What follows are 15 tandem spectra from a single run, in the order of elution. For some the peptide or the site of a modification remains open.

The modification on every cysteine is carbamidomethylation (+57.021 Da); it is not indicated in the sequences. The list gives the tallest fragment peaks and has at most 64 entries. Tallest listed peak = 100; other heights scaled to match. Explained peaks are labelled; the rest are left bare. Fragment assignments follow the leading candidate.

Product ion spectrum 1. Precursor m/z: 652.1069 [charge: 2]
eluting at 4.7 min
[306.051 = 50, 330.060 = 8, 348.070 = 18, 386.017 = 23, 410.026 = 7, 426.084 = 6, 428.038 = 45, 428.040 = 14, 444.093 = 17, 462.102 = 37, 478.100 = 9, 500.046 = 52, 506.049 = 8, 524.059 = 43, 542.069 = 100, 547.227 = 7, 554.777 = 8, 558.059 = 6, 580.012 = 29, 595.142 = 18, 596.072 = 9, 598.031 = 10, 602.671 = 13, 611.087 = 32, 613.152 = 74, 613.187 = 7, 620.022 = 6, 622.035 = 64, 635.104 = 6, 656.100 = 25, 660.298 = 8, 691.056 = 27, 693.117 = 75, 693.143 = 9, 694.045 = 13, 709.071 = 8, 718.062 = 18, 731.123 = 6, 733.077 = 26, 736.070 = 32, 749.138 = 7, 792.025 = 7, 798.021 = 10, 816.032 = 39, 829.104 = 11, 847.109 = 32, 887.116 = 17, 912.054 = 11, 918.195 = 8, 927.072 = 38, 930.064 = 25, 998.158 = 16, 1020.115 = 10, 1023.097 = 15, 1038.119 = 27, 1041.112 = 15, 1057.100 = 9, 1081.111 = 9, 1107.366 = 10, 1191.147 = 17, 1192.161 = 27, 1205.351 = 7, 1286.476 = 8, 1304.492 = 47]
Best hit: none found
Precursor neutral mass: 1302.199 Da

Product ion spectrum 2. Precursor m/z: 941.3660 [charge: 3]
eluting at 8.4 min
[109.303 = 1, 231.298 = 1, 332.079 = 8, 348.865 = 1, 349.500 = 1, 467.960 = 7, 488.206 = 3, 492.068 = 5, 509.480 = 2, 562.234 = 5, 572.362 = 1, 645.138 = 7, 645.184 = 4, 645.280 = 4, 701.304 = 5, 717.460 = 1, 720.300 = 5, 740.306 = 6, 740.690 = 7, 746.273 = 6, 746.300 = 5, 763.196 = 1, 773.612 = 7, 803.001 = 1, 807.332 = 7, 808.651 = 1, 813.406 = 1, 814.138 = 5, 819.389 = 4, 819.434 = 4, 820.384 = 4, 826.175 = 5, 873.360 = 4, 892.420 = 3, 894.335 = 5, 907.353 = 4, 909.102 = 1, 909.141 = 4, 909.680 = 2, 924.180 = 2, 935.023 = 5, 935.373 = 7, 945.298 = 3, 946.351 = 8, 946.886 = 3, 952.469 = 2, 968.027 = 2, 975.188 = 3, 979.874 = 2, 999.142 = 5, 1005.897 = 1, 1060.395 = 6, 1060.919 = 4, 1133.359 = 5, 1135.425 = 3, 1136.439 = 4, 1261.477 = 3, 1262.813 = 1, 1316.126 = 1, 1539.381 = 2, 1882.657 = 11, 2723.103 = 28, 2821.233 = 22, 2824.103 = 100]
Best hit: no peptide assigned
Precursor neutral mass: 2821.076 Da

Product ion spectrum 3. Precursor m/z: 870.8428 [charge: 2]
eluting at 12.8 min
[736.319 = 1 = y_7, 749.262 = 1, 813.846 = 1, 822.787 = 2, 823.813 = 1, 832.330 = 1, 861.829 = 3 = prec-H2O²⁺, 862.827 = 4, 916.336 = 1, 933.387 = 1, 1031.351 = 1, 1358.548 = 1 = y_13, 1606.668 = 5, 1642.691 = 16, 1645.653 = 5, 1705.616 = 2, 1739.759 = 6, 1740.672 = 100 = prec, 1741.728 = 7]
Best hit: KSS[Phospho]PSTGS[Phospho]LDSGNESK (very low, 15%); alternatively KSS[Phospho]PS[Phospho]TGSLDSGNESK (very low, 10%); alternatively KSS[Phospho]PST[Phospho]GSLDSGNESK (very low, 5%); alternatively KSS[Phospho]PSTGSLDSGNES[Phospho]K (very low, 5%)
These differ only in where the modification sits.
Precursor neutral mass: 1739.671 Da

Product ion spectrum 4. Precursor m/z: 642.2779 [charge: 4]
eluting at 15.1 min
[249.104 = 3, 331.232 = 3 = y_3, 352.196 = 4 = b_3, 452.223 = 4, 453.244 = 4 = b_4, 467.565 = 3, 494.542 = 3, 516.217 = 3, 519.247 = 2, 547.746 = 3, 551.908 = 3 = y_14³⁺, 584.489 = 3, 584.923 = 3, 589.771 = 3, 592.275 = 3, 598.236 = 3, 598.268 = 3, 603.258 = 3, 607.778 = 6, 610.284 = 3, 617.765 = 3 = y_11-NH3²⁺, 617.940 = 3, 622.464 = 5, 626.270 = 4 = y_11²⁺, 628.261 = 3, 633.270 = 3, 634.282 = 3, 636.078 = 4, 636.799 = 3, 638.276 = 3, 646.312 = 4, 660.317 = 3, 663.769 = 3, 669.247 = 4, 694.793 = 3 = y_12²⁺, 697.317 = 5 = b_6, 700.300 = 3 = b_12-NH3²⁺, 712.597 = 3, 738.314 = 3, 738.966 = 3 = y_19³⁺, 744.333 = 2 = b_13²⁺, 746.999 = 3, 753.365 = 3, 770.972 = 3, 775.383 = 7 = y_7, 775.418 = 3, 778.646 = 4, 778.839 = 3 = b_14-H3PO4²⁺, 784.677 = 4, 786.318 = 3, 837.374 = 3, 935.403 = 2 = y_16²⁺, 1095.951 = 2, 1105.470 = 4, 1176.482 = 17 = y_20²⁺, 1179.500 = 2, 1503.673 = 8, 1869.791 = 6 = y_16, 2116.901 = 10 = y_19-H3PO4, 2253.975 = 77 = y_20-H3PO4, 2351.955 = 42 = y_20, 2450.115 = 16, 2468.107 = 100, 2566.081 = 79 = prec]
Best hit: TLHTEDTDHQHTAS[Phospho]HGEEEALK (high, 90%); alternatively TLHTEDTDHQHT[Phospho]ASHGEEEALK (very low, 10%)
These differ only in where the modification sits.
PTMs: phosphorylation on S14 | Explained intensity: 53% | Source protein: GATOR2 complex protein WDR59 (WDR59, Q6PJI9) | Residues: 348-369 | Precursor neutral mass: 2565.082 Da

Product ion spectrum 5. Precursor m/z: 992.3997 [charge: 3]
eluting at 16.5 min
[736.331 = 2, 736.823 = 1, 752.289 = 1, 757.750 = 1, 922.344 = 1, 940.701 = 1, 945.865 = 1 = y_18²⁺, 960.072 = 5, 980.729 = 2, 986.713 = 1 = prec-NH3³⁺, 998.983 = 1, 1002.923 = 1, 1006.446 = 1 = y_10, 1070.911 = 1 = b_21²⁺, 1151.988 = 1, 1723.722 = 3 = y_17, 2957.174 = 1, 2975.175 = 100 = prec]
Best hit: SPCAGSTSLSHS[Phospho]PGCSSTQGNGENSTEAK (low, 40%); alternatively S[Phospho]PCAGSTSLSHSPGCSSTQGNGENSTEAK (very low, 5%)
These differ only in where the modification sits.
Precursor neutral mass: 2974.177 Da

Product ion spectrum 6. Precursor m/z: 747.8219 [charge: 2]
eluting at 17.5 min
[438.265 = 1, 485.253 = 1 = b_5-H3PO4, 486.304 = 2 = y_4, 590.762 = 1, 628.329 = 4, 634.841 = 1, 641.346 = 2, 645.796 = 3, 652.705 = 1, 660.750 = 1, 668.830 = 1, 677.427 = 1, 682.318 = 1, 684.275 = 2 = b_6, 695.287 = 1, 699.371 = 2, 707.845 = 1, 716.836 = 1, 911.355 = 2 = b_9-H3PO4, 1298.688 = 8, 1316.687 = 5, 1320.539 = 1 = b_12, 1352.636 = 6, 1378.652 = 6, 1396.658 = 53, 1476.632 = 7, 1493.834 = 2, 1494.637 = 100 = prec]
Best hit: RS[Phospho]ATSTSAS[Phospho]PTLR (very low, 30%); alternatively RSATS[Phospho]TSAS[Phospho]PTLR (very low, 20%); alternatively RSAT[Phospho]STSAS[Phospho]PTLR (very low, 10%); alternatively RS[Phospho]ATSTS[Phospho]ASPTLR (very low, 5%)
These differ only in where the modification sits.
Precursor neutral mass: 1493.629 Da

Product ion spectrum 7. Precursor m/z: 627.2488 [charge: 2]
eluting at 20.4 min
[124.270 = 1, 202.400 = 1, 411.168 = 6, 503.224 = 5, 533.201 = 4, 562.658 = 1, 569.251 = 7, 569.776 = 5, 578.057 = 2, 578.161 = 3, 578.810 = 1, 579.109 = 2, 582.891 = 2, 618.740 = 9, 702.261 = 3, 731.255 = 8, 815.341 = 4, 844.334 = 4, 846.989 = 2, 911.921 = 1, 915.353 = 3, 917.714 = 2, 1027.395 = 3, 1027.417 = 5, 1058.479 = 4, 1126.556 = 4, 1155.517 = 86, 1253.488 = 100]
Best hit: none found
Precursor neutral mass: 1252.483 Da

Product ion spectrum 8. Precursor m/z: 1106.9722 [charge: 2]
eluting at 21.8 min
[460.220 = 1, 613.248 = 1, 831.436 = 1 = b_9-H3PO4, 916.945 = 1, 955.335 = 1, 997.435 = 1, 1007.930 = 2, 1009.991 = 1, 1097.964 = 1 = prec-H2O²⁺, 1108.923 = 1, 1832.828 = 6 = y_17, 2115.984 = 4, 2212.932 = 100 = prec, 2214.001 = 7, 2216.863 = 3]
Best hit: AQT[Phospho]PPGPSLSGSKS[Phospho]PCPQEK (low, 40%); alternatively AQT[Phospho]PPGPSLSGS[Phospho]KSPCPQEK (very low, 10%); alternatively AQT[Phospho]PPGPSLS[Phospho]GSKSPCPQEK (very low, 5%)
These differ only in where the modification sits.
Precursor neutral mass: 2211.930 Da

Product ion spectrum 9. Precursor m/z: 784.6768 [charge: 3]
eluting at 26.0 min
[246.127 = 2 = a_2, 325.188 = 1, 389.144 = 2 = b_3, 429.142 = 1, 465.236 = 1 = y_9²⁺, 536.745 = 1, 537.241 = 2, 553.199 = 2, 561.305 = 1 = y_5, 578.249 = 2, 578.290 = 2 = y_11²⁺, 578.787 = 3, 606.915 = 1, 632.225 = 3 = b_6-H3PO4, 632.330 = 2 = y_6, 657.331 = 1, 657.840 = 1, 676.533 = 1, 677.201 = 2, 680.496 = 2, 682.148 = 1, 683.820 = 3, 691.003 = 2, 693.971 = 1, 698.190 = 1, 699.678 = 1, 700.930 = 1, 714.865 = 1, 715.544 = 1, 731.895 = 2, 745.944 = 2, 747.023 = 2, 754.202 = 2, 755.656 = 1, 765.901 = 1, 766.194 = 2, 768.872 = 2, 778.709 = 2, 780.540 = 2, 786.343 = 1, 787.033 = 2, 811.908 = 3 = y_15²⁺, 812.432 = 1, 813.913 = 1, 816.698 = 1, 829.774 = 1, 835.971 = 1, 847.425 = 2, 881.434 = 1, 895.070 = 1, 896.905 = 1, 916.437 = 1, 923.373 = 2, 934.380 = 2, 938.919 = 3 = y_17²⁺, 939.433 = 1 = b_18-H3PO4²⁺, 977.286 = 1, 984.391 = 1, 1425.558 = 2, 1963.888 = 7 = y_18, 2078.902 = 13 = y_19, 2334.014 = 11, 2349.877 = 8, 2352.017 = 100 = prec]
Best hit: SWDSSS[Phospho]PVDRPEPEAASPTTR (low, 60%); alternatively SWDSS[Phospho]SPVDRPEPEAASPTTR (very low, 25%)
These differ only in where the modification sits.
Source protein: Zinc finger C3HC-type protein 1 (ZC3HC1, Q86WB0) | Residues: 354-374 | Precursor neutral mass: 2351.009 Da

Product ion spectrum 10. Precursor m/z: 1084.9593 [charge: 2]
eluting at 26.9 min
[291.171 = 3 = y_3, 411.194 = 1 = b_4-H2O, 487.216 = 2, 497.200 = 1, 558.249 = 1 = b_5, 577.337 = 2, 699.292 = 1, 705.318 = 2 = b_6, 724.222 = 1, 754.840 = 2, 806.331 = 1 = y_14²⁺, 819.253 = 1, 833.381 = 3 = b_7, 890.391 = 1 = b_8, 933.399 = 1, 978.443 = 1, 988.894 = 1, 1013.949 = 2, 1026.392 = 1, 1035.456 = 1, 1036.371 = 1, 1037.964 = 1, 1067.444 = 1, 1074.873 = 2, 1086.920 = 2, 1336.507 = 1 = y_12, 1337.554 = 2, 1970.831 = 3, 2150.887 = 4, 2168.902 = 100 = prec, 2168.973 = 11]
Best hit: AQTQEFQGSEDY[Phospho]ETALSGK (moderate, 65%); alternatively AQTQEFQGS[Phospho]EDYETALSGK (very low, 10%); alternatively AQTQEFQGSEDYET[Phospho]ALSGK (very low, 10%)
These differ only in where the modification sits.
Source protein: CDK5 regulatory subunit-associated protein 2 (CDK5RAP2, Q96SN8) | Residues: 358-376 | Precursor neutral mass: 2167.904 Da

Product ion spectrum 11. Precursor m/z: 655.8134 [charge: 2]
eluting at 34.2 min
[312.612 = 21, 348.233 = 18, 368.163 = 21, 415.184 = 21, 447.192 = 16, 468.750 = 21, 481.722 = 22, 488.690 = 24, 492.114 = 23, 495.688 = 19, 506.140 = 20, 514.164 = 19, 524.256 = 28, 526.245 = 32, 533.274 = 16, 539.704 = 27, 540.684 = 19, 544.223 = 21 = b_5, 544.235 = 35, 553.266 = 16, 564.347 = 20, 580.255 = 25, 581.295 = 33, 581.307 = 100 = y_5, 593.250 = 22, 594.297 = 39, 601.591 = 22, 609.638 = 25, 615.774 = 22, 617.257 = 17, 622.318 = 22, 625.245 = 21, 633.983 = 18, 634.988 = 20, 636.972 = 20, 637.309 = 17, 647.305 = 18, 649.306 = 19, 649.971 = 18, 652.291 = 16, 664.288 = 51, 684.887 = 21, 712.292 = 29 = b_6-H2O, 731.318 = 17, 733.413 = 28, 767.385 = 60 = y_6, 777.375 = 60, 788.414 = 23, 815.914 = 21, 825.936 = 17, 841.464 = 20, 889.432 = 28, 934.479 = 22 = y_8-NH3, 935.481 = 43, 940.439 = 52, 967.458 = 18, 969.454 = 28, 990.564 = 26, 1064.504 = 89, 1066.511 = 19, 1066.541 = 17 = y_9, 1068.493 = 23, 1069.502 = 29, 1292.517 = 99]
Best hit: EDDALWPPPDR (very low, 25%)
Precursor neutral mass: 1309.612 Da

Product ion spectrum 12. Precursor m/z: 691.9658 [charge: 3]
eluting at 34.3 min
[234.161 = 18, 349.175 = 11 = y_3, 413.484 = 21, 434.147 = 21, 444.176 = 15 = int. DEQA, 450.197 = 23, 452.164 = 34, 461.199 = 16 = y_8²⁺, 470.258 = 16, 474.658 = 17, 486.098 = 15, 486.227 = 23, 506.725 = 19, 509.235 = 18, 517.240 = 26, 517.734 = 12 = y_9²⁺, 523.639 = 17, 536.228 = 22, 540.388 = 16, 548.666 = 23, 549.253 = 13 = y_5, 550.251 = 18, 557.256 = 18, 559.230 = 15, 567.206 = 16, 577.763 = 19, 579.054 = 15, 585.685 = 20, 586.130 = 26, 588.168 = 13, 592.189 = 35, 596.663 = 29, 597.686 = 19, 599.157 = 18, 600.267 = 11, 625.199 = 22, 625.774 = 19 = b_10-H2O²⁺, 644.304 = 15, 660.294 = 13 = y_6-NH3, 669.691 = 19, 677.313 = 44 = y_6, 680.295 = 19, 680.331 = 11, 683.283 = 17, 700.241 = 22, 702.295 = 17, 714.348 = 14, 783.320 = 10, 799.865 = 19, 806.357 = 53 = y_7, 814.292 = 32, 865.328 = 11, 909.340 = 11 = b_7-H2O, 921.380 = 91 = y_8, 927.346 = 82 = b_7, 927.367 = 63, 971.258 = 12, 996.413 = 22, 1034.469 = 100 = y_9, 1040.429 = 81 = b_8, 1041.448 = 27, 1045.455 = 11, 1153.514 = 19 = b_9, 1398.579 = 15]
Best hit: [Gln->pyro-Glu]-QDTKY[Phospho]DLILDEQAEDSK (high, 90%)
PTMs: cyclisation to pyroglutamate on the N-terminus and phosphorylation on Y5 | Explained intensity: 37% | Source protein: Peptidyl-prolyl cis-trans isomerase-like 4 (PPIL4, Q8WUA2) | Residues: 359-375 | Precursor neutral mass: 2072.876 Da

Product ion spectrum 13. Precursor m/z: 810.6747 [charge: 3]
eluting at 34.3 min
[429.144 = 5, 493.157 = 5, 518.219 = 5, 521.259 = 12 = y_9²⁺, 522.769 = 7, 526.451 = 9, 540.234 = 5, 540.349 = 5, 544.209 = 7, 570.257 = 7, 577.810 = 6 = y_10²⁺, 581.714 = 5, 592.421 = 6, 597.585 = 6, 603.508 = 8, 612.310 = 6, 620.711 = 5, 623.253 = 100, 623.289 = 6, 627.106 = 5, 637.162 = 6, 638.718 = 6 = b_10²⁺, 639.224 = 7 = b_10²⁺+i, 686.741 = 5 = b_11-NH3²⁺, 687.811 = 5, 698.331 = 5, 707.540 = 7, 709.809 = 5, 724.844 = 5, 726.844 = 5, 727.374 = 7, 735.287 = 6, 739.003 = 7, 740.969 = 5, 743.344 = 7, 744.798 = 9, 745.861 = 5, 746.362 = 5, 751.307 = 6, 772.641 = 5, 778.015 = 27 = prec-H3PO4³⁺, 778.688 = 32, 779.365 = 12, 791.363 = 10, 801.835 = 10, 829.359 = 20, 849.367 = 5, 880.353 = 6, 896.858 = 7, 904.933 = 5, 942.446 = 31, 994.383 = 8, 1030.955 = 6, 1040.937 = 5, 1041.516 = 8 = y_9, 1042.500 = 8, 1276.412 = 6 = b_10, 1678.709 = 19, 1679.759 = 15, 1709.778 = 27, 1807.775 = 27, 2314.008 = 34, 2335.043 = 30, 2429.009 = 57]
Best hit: CAFS[Phospho]HQGS[Phospho]IQLDSTLDSYLK (low, 60%)
Precursor neutral mass: 2429.002 Da

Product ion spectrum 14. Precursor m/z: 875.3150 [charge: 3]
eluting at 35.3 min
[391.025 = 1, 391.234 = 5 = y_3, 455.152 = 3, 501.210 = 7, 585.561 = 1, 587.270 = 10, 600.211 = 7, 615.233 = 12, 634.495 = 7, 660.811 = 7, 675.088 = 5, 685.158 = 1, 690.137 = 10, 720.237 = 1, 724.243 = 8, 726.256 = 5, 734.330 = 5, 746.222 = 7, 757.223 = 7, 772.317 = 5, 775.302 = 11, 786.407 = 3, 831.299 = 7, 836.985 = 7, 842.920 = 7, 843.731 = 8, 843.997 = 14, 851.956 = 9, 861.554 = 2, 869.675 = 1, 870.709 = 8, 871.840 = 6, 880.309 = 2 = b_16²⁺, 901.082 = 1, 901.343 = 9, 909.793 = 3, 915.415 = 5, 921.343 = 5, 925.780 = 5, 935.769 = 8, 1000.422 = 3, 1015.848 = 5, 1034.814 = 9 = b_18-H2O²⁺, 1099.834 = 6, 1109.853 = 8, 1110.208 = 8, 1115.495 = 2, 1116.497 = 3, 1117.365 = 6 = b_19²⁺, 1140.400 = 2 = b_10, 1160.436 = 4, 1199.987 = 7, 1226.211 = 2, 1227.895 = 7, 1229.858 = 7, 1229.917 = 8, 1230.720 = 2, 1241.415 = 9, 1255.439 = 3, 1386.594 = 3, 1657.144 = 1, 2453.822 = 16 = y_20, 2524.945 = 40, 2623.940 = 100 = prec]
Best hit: AVSGY[Phospho]QSHDDSSDNSECS[Phospho]FPFK (very low, 35%); alternatively AVS[Phospho]GYQSHDDSSDNSECS[Phospho]FPFK (very low, 5%); alternatively AVSGYQS[Phospho]HDDSSDNSECS[Phospho]FPFK (very low, 5%)
These differ only in where the modification sits.
Precursor neutral mass: 2622.923 Da

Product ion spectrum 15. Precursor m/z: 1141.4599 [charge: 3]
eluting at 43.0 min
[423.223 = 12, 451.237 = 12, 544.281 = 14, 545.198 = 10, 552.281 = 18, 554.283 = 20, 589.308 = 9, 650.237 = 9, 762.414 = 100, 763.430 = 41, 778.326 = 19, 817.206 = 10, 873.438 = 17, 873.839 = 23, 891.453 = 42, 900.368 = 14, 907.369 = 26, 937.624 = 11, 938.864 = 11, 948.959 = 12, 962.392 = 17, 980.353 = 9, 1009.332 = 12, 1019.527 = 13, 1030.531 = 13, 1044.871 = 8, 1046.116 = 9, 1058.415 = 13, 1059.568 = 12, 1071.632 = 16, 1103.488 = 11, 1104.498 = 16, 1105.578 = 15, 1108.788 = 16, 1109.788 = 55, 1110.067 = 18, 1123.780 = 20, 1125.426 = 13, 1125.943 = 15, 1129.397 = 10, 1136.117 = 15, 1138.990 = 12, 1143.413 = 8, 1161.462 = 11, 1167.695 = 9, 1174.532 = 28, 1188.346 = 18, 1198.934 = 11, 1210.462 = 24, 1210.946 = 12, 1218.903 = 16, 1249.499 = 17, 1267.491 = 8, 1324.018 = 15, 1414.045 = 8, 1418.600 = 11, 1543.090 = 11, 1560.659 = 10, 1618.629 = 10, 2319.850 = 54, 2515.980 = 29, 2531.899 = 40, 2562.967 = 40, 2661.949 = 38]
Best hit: no reliable match
Precursor neutral mass: 3421.358 Da

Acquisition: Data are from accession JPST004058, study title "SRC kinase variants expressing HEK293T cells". In terms of species, the sample is from Homo sapiens. Sample details: strain: HEK293T; material: cell lysate; extract: TiO2 phosphopeptide enrichment. The digest was prepared with trypsin.